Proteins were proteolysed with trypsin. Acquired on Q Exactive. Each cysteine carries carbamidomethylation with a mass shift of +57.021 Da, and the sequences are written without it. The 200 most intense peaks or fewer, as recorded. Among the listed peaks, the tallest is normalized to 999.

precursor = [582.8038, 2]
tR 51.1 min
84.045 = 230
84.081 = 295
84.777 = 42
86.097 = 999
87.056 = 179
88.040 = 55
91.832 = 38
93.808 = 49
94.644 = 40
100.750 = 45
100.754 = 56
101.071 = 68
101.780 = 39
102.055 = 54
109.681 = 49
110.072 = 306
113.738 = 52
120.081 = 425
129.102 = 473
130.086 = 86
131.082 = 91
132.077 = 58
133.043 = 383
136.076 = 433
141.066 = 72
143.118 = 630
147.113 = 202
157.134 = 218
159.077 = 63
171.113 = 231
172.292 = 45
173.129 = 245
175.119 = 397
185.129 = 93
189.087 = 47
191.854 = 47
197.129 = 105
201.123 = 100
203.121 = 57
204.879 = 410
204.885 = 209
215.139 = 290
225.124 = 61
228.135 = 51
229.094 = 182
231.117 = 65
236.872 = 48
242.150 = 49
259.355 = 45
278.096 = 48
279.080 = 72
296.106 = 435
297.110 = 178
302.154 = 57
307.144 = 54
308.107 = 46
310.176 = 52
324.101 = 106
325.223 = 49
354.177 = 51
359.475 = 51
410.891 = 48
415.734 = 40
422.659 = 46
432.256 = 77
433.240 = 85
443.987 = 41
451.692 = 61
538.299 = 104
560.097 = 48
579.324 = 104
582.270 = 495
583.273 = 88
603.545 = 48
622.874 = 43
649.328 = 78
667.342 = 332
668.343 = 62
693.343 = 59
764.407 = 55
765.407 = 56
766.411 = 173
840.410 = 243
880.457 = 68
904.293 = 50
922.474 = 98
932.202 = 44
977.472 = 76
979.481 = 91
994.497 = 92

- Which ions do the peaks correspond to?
  175.119: y(1) | 538.299: y(4) | 667.342: y(5) | 766.411: y(6) | 880.457: y(7) | 994.497: y(8) | 171.113: b(2) | 649.328: y(5)-H2O | 977.472: y(8)-NH3 | 143.118: a(2) | 84.045: imm. E-H2O | 86.097: imm. L/I | 87.056: imm. N | 102.055: imm. E | 136.076: imm. Y | 668.343: y(5) iso1

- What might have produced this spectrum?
  #1 AVNNVESLYR, probability 99%

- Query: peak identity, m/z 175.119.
  m/z 175.119 is labelled y(1), which refers to the last residue (R), charge 1+.

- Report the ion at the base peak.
  That peak, m/z 86.097, is imm. L/I: the immonium ion of leucine or isoleucine.